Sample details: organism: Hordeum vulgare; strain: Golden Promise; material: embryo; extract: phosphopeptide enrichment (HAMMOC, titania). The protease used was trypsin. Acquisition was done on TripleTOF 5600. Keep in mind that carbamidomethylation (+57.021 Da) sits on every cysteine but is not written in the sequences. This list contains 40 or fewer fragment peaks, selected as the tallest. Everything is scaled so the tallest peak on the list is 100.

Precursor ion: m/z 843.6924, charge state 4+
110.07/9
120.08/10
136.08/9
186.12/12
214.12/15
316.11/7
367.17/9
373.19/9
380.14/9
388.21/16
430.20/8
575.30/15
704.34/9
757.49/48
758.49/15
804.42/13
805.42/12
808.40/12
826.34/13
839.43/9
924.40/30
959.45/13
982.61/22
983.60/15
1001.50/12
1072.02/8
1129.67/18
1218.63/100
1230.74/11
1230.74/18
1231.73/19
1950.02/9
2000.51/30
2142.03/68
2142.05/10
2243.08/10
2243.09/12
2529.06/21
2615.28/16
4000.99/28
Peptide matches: {"KVILFGVPGAFTPTCSNQHVPGFITQAEDLK": "possible, 60%"}
What each peak is:
110.07/9 "immonium H"
120.08/10 "immonium F"
136.08/9 "none"
186.12/12 "none"
214.12/15 "none"
316.11/7 "internal-AED"
367.17/9 "none"
373.19/9 "internal-PGAF"
380.14/9 "none"
388.21/16 "none"
430.20/8 "none"
575.30/15 "y5"
704.34/9 "none"
757.49/48 "b7"
758.49/15 "none"
804.42/13 "y7"
805.42/12 "none"
808.40/12 "none"
826.34/13 "none"
839.43/9 "parent-NH3++++"
924.40/30 "none"
959.45/13 "none"
982.61/22 "b10"
983.60/15 "none"
1001.50/12 "none"
1072.02/8 "none"
1129.67/18 "b11"
1218.63/100 "y11"
1230.74/11 "b12"
1230.74/18 "none"
1231.73/19 "none"
1950.02/9 "none"
2000.51/30 "none"
2142.03/68 "y19"
2142.05/10 "none"
2243.08/10 "y20"
2243.09/12 "none"
2529.06/21 "none"
2615.28/16 "y24"
4000.99/28 "none"